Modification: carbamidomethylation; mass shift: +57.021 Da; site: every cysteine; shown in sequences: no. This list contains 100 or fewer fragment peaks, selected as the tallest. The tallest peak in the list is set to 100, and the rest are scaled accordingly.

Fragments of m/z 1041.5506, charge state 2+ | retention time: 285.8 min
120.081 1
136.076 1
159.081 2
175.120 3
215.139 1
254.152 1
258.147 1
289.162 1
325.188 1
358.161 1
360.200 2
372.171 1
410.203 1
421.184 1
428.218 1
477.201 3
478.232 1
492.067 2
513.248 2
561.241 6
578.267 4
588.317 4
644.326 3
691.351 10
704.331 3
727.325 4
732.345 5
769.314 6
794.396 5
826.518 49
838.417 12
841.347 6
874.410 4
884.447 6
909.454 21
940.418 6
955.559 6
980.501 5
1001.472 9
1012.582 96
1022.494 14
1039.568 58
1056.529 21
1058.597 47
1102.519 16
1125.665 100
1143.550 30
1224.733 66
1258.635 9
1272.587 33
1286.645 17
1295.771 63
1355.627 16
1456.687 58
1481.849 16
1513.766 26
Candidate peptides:
  ELDENWAVLGEPVQTLLR | high
PTMs: none; Chemical formula: C93H148N24O30; Monoisotopic mass: 2081.0793 Da; Mass error: +3.5 ppm; Explained intensity: 46%; Backbone bonds with an ion: 9 of 17; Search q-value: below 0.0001; Source protein: Adenylosuccinate lyase (BN1205_049720, A0A125YJ65); Location: 404-421; Protein's organism: Toxoplasma gondii; Precursor neutral mass: 2081.087 Da; Order not fixed by the main ion series: E1-D3, E4-N5, P12-L17
Annotation:
* 175.12 = y1
* 826.52 = y7
* 955.56 = y8
* 1012.58 = y9
* 1125.67 = y10
* 1224.73 = y11
* 1295.77 = y12
* 1481.85 = y13
* 358.16 = b3
* 769.31 = b6-H2O
* 215.14 = a2
* 325.19 = int. PVQ

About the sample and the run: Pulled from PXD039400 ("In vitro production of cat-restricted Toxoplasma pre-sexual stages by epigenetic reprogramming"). Species listed for the study: Homo sapiens and Toxoplasma gondii RH. The proteins had been digested by trypsin. MS/MS acquired on Q Exactive HF.